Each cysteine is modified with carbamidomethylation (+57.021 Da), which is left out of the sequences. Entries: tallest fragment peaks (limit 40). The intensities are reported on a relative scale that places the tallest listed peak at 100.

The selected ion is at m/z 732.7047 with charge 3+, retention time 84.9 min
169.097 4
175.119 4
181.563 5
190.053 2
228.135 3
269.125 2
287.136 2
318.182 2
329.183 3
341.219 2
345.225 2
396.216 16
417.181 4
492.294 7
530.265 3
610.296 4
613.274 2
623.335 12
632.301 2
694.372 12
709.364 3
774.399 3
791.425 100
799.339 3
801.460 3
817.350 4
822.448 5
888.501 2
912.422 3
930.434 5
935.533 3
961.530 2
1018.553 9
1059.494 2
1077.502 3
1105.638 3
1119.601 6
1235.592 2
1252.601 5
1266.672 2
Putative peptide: AAGSASWGELFTGK[+42.0106]PAMFK[+42.0106]R, 0.90
Mods: acetylation on K14 and acetylation on K19 | Chemical formula: C100H150N26O28S | Calculated monoisotopic mass: 2195.0834 Da | Bond coverage: 12 of 19 | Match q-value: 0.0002 | Protein match: Low-affinity glucose transporter HXT3 (HXT3, P32466) | Precursor neutral mass: 2195.092 Da
What each peak is: 169.097 (internal-PA), 175.119 (y1), 228.135 (internal-GK[+42.0106]), 269.125 (b4-H2O), 287.136 (b4), 318.182 (internal-FK[+42.0106]), 329.183 (internal-TGK[+42.0106]), 345.225 (y2), 396.216 (y6(2+)), 492.294 (y3), 613.274 (b7-H2O), 623.335 (y4), 694.372 (y5), 774.399 (y6-NH3), 791.425 (y6), 799.339 (b9-H2O), 817.350 (b9), 912.422 (b10-H2O), 930.434 (b10), 961.530 (y7), 1018.553 (y8), 1059.494 (b11-H2O), 1077.502 (b11), 1119.601 (y9), 1266.672 (y10)

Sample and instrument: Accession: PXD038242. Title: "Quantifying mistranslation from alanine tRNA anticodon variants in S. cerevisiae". This sample is of Saccharomyces cerevisiae origin. The sample: material: cells; medium: medium lacking leucine and uracil. Enzyme used for proteolysis: trypsin. The fragmentation method was HCD, and the measurements were made on Orbitrap Eclipse.